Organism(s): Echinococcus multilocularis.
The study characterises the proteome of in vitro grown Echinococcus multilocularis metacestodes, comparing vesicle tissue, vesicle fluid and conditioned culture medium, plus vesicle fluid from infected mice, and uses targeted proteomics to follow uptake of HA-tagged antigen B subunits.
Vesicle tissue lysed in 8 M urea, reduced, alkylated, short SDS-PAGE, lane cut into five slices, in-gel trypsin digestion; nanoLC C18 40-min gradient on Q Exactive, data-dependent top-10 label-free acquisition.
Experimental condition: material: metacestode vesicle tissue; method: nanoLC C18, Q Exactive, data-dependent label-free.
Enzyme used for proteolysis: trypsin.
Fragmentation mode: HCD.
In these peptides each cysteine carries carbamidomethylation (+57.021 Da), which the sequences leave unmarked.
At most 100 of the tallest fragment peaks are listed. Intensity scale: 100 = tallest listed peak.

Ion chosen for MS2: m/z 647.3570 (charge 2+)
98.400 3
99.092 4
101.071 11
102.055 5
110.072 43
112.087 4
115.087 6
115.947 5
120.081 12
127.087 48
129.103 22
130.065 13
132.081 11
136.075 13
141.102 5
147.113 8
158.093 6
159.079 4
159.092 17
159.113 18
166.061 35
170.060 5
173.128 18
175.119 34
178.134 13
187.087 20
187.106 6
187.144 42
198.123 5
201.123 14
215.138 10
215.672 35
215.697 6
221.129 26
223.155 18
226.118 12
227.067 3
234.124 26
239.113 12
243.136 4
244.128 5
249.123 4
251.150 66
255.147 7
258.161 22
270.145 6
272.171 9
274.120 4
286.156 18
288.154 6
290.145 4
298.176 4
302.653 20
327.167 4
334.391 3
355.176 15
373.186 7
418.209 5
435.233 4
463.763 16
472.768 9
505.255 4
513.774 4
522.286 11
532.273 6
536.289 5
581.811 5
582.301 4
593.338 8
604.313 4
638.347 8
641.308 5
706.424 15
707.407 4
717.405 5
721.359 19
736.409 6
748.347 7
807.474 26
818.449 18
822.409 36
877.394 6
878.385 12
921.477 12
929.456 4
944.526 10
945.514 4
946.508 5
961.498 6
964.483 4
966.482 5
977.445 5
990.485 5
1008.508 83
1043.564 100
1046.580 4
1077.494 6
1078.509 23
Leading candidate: LHPQTIVSGWR, very high, 99%
Modifications: none | Molecular formula: C59H92N18O15 | Observed mass: 1292.699 Da | Residues the ladder does not order: L1-H2, I6-V7, S8-W10
What each peak is:
y1: 175.119
y4: 505.255
y6: 717.405
y7: 818.449
y8: 946.508
y9: 1043.564
y9^2+: 522.286
b2: 251.150
y1-17: 158.093
y9-17^2+: 513.774
y10-18^2+: 581.811
y10-17^2+: 582.301
a2: 223.155
precursor-18^2+: 638.347
int. VSG-18: 226.118
int. VSG: 244.128
int. PQT: 327.167
immonium Q: 101.071
immonium H: 110.072
immonium R-17: 112.087
immonium W: 159.092